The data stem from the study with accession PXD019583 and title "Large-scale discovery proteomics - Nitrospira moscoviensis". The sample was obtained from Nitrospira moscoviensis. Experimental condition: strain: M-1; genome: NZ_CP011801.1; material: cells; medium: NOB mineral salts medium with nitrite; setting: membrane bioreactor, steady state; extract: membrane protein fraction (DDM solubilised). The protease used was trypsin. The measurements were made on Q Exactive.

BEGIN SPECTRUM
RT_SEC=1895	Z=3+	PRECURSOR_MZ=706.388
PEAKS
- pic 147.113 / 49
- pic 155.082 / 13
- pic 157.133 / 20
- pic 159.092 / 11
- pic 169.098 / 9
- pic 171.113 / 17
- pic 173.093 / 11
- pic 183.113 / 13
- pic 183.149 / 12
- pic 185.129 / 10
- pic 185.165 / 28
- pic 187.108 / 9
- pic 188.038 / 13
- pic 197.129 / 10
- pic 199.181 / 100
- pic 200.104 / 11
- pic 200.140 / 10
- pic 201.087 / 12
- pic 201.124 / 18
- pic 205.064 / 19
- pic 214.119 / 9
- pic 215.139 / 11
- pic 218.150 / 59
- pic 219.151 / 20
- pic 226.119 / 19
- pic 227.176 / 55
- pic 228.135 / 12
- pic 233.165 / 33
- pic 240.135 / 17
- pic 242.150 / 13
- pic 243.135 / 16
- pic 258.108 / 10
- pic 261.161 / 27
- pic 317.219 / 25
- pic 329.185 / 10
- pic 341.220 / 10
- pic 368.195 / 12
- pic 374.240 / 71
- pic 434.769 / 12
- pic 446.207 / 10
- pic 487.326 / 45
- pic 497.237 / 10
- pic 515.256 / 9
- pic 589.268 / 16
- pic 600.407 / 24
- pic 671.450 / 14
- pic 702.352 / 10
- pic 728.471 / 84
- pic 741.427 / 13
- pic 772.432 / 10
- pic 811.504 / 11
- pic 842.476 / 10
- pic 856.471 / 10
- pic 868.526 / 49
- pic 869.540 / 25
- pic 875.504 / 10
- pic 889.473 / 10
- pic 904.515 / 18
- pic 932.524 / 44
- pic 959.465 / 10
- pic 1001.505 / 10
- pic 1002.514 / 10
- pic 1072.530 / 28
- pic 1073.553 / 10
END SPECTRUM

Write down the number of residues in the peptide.
The peptide has 20 residues.

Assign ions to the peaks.
147.113 is y1 | 218.150 is y2 | 317.219 is y3 | 374.240 is y4 | 487.326 is y5 | 600.407 is y6 | 671.450 is y7 | 728.471 is y8 | 875.504 is y9 | 932.524 is y10 | 227.176 is b2 | 1001.505 is b8 | 1072.530 is b9 | 200.140 is y2-H2O | 201.124 is y2-NH3 | 811.504 is y9-CH4SO | 868.526 is y10-CH4SO | 199.181 is a2 | 157.133 is int(AL-CO) | 171.113 is int(LG) | 173.093 is int(EA-CO) | 185.129 is int(AL) | 201.087 is int(EA) | 205.064 is int(GM[+15.9949]) | 215.139 is int(LE-CO) | 228.135 is int(GVA) | 242.150 is int(ALG) | 243.135 is int(LE) | 258.108 is int(EQ) | 341.220 is int(LGVA) | 219.151 is y2 M+1 | 1002.514 is b8 M+1

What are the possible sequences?
ILEQKEMEALGM[+15.9949]GALLGVAK (0.99)

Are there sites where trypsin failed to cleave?
Total missed: 1 (after K5).